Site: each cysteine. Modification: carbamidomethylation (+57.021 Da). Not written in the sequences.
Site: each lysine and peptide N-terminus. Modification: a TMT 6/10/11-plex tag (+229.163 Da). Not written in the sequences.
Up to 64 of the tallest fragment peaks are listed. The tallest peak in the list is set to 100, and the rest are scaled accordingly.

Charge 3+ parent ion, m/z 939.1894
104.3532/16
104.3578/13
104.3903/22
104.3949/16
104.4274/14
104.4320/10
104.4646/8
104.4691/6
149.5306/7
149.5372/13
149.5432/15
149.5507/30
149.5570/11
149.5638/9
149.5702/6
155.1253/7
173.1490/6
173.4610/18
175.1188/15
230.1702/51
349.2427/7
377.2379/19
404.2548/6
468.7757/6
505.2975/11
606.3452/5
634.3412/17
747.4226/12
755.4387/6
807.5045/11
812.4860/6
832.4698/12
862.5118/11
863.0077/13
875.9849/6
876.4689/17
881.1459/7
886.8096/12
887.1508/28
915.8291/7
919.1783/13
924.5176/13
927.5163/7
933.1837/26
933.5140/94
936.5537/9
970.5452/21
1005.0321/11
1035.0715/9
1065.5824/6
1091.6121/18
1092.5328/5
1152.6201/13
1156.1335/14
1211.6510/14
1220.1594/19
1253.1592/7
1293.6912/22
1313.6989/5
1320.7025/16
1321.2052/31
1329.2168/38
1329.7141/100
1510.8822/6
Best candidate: FQELESETLKSEEFQKR
Match confidence: very strong
Runners-up: -
PTMs: only the fixed ones
Chemical formula: C117[13C]12H206N27[15N]3O39
Theoretical neutral mass: 2814.5372 Da
Backbone bonds with an ion: 12 of 16
Protein's organism: Homo sapiens
Order taken from the database: S6-E7, T8-L9, F14-K16
Marked peaks: {"175.1188": "y1", "230.1702": "whole tag", "349.2427": "a1", "377.2379": "b1", "404.2548": "y4^2", "468.7757": "y5^2", "505.2975": "b2", "606.3452": "a3", "634.3412": "b3", "747.4226": "b4", "755.4387": "y8^2", "807.5045": "y4", "832.4698": "b10^2", "862.5118": "y10^2", "863.0077": "y10^2 isotope", "875.9849": "b11^2", "876.4689": "b5", "933.1837": "prec-H2O^3", "933.5140": "prec-NH3^3", "936.5537": "y5", "970.5452": "y12^2", "1005.0321": "b13^2", "1035.0715": "y13^2", "1065.5824": "y6", "1091.6121": "y14^2", "1092.5328": "b7", "1152.6201": "y7", "1156.1335": "y15^2", "1211.6510": "y16-NH3^2", "1220.1594": "y16^2", "1321.2052": "b16^2"}

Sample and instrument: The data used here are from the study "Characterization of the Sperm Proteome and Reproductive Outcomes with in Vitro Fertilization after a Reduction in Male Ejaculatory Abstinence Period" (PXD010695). The material is from Homo sapiens. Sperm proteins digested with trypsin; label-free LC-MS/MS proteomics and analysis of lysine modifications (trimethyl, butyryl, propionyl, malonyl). The peptides come from proteins digested with trypsin. Which instrument and fragmentation? Orbitrap Fusion and HCD.